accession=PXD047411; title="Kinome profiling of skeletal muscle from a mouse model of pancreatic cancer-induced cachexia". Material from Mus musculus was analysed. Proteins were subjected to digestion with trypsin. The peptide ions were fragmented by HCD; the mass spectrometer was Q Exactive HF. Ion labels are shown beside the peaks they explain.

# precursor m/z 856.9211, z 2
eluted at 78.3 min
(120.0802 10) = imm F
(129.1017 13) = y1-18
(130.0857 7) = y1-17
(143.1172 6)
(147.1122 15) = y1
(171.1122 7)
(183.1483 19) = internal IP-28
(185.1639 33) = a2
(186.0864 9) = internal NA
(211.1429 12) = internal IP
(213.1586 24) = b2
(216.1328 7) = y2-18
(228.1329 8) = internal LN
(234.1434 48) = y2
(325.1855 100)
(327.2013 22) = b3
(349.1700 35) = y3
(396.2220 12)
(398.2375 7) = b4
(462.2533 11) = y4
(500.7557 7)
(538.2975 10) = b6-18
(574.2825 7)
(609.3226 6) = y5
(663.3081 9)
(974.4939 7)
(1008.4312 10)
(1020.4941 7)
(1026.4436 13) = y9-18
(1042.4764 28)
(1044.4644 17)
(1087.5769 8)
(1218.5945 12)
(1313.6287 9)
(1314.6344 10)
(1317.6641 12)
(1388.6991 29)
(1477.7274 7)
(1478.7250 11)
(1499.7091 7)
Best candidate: VLNASAIPEGQFIDSK with an aluminium ion in place of three protons (+23.958 Da) (unlocalised)
Probability correct: 90%